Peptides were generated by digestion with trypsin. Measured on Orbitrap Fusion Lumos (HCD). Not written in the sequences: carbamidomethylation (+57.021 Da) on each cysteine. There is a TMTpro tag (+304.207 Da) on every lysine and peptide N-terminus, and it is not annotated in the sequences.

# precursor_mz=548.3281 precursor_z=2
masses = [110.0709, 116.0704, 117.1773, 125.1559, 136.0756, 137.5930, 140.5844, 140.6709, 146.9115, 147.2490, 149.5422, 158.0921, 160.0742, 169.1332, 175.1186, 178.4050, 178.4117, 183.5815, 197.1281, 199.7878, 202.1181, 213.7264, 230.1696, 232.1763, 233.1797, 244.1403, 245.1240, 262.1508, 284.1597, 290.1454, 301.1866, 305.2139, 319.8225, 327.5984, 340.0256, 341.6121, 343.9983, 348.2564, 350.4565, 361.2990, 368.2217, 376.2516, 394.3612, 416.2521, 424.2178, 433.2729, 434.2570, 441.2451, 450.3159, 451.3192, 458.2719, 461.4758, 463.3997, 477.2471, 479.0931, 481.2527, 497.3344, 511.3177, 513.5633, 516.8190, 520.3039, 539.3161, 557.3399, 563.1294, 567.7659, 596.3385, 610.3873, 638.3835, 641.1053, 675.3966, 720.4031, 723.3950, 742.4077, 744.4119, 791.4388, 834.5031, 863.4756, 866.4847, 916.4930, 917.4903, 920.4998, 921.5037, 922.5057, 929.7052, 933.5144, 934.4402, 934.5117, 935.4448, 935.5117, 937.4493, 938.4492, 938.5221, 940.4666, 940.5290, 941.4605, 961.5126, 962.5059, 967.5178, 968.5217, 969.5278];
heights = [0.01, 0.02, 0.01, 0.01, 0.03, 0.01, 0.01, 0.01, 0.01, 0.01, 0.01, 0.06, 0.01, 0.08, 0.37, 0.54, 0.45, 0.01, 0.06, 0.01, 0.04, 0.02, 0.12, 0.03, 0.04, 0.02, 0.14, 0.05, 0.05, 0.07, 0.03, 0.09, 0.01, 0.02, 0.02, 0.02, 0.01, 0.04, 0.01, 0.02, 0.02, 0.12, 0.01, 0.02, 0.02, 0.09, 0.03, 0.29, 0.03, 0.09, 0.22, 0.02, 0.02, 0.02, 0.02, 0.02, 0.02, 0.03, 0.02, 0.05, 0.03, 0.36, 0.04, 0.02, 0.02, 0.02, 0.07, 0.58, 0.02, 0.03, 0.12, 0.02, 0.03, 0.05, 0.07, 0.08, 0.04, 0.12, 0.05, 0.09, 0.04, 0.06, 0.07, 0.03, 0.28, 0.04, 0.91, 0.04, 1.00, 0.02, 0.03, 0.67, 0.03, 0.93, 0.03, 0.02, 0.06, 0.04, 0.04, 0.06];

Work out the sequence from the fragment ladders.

Precursor: m/z 548.3281; charge: 2+; neutral mass: 1094.642 Da.

In the y series, reading runs from the C-terminus and begins at water plus a proton (19.018):
y1 175.1186: +156.1008 = R
y2 262.1508: +87.0322 = S
y4 458.2719: +196.1211 = perhaps P + V (order unknown)
y5 557.3399: +99.0680 = V
y6 720.4031: +163.0632 = Y
Step from the final y ion to the whole peptide (MH+): 375.25 = A with the terminal +304.21

Start at 1.007 (a proton) and follow the b series from the N-terminus:
b1 376.2516: +375.2443 = A with the terminal +304.21
b2 539.3161: +163.0645 = Y
b3 638.3835: +99.0674 = V
b5 834.5031: +196.1196 = perhaps P + V (order unknown)
Spacing between the final b ion and MH+ minus water: 243.14 = perhaps R + S (order unknown)

From these steps alone: AYV<gap 196.1196>SR.

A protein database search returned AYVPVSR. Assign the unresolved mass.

196.1196 = PV (calculated 196.121)
Calculated mass 1094.641 Da; observed 1094.642 Da.

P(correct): 95%
What each peak is: 136.0756 immonium Y | 158.0921 y(1)-NH3 | 175.1186 y(1) | 244.1403 y(2)-H2O | 245.1240 y(2)-NH3 | 262.1508 y(2) | 284.1597 internal PVS | 305.2139 intact tag | 348.2564 a(1) | 376.2516 b(1) | 441.2451 y(4)-NH3 | 458.2719 y(4) | 511.3177 a(2) | 539.3161 b(2) | 557.3399 y(5) | 610.3873 a(3) | 638.3835 b(3) | 720.4031 y(6) | 834.5031 b(5)